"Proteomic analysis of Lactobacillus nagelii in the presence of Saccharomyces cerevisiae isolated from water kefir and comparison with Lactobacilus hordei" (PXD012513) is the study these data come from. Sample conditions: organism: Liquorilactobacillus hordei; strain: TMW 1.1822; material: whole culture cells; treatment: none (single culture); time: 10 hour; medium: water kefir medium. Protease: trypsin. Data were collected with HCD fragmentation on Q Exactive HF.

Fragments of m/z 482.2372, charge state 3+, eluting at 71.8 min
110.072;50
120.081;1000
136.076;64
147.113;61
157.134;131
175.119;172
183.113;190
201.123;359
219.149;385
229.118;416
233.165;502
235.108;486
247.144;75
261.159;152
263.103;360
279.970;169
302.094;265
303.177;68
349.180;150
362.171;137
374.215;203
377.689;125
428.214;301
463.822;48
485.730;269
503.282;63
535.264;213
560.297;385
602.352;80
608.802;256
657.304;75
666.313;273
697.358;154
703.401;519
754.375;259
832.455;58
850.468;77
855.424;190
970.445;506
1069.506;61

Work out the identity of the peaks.
m/z 175.119: y1 +R
m/z 303.177: y2 +Q
m/z 374.215: y3 +A
m/z 560.297: y4 +W
m/z 697.358: y5 +H
m/z 349.180: y5(2+)
m/z 754.375: y6 +G
m/z 377.689: y6(2+)
m/z 855.424: y7 +T
m/z 428.214: y7(2+)
m/z 970.445: y8 +D
m/z 485.730: y8(2+)
m/z 1069.506: y9 +V
m/z 535.264: y9(2+)
m/z 608.802: y10(2+) +F
m/z 666.313: y11(2+) +D
m/z 229.118: b2 +ID
m/z 657.304: y11-18(2+)
m/z 201.123: a2
m/z 219.149: int FV-28
m/z 235.108: int DF-28
m/z 247.144: int FV
m/z 263.103: int DF
m/z 362.171: int DFV
m/z 110.072: immonium H
m/z 120.081: immonium F

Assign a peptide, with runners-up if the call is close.
IDFVDTGHWAQR (0.99)
Further peaks fit a co-eluting peptide: LFTVADAVK (2+), giving y1 147.113, b2 261.159, y5 503.282, y6 602.352, y7 703.401, y8 850.468